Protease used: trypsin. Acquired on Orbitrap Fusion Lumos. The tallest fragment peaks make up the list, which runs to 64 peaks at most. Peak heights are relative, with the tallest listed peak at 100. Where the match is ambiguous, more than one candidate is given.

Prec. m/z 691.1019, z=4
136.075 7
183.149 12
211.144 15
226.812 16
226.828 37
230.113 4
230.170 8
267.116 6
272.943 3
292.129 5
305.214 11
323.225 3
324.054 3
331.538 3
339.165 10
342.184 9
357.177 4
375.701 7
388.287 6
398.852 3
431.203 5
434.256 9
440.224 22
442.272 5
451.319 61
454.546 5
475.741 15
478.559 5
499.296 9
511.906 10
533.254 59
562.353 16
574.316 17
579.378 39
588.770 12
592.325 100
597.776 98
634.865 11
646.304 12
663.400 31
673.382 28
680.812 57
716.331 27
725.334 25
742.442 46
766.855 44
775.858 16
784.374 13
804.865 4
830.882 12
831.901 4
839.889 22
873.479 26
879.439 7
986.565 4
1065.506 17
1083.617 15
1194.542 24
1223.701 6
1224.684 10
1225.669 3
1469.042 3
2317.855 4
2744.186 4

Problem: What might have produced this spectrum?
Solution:
#1 (tmtpro)-HGHNEADEPSATQPLMYQK(tmtpro): 99%

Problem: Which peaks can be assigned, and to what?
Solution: 451.319 -> y1; 579.378 -> y2; 742.442 -> y3; 873.479 -> y4; 986.565 -> y5; 1083.617 -> y6; 442.272 -> b1; 499.296 -> b2; 375.701 -> b4^2; 879.439 -> b5; 440.224 -> b5^2; 475.741 -> b6^2; 1065.506 -> b7; 533.254 -> b7^2; 1194.542 -> b8; 597.776 -> b8^2; 398.852 -> b8^3; 646.304 -> b9^2; 431.203 -> b9^3; 725.334 -> b11^2; 775.858 -> b12^2; 839.889 -> b13^2; 562.353 -> y2-NH3; 588.770 -> b8-H2O^2; 680.812 -> b10-H2O^2; 716.331 -> b11-H2O^2; 766.855 -> b12-H2O^2; 830.882 -> b13-H2O^2; 183.149 -> int. PL-CO; 211.144 -> int. PL; 230.113 -> int. TQ; 292.129 -> int. YQ; 342.184 -> int. PLM; 357.177 -> int. PSAT; 136.075 -> immonium Y; 305.214 -> intact tag

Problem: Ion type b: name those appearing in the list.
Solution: b1, b2, b4, b5, b6, b7, b8, b9, b11, b12 and b13.